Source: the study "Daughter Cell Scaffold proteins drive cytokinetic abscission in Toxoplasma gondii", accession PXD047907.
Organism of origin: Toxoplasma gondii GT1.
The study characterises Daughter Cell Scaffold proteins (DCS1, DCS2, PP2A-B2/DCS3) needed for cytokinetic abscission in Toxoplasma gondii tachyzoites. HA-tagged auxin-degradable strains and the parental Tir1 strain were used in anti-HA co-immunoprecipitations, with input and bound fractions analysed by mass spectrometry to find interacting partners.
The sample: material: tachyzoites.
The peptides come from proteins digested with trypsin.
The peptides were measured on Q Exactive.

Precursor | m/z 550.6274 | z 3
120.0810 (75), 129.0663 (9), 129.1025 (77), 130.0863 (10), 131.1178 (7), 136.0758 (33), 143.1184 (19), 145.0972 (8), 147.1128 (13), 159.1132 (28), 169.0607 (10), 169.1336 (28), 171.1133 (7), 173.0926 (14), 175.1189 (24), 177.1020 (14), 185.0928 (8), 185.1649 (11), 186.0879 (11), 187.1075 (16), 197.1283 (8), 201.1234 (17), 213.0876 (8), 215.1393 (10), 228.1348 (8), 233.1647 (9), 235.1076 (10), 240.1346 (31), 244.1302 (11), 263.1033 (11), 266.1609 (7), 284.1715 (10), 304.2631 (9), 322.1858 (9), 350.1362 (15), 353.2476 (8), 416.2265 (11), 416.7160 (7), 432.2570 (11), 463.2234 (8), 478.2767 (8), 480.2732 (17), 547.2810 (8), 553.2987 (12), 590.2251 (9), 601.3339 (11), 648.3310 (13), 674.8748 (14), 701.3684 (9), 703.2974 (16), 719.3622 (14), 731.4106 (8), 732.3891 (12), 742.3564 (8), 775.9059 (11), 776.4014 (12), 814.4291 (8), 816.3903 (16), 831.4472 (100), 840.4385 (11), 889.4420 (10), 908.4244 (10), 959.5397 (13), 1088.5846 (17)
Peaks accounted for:
y1 +R: 175.1189
y4 +FVG: 478.2767
y7 +PQQ: 831.4472
y7++: 416.2265
y8 +K: 959.5397
y8++: 480.2732
y9 +E: 1088.5846
y10++ +I: 601.3339
y11++ +F: 674.8748
y12++ +D: 732.3891
y13++ +S: 775.9059
b2 +VS: 187.1075
a2: 159.1132
internal SDF: 350.1362
immonium F: 120.0810
y13++ M+1: 776.4014
Possible sequences:
- VSDFIEKPQQFVGR - 99%
Modified residues: none | Error: +1.9 ppm | Bond coverage: 9 of 13 | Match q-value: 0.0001 | Species: Toxoplasma gondii | Neutral mass: 1648.860 Da | Stretches of unproven order: P8-Q10, F11-G13